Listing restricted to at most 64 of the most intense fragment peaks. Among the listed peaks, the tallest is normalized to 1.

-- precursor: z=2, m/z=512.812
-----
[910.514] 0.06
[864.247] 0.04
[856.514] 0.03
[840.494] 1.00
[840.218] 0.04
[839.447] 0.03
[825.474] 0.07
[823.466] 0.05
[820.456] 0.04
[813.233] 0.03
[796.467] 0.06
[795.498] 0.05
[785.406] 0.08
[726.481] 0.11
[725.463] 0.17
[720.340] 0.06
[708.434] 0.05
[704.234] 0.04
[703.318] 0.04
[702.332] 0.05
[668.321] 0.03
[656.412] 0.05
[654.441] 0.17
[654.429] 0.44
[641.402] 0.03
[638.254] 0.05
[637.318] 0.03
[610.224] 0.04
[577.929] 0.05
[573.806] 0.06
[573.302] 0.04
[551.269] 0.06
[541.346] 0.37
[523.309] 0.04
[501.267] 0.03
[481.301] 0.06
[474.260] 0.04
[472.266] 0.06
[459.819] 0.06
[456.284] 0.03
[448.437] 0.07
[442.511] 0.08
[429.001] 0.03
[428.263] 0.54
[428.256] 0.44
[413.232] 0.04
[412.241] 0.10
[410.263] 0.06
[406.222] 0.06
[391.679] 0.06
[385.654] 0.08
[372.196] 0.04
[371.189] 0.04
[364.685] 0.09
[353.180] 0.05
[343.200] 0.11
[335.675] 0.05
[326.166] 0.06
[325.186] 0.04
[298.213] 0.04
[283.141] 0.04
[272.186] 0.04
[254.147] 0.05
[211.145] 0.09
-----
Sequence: AIDALIPVGR
Estimated confidence: 99%
Modified residues: none | Calculated monoisotopic mass: 1023.6077 Da | Bonds covered: 5 of 9 | Protein match: ATP synthase subunit alpha (atpA, Q57B86) | Measured neutral mass: 1023.609 Da | Stretches of unproven order: A1-I2, P7-R10
Fragment assignments:
ion	m/z
y4	428.263
y5	541.346
y6	654.429
y7	725.463
y8	840.494
b4	371.189
y7-NH3	708.434
y8-NH3	823.466
y8-NH3²⁺	412.241
b4-H2O	353.180
a4	343.200
internal IP	211.145
internal PVG	254.147
internal ALI	298.213

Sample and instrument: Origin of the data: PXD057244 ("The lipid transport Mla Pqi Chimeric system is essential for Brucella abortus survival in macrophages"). This one is from Brucella abortus. Conditions of this sample: material: cell lysate; extract: Strep-tag affinity pull-down of MpcA (MagStrep XT beads). For digestion, trypsin was used. The instrument used was timsTOF Pro.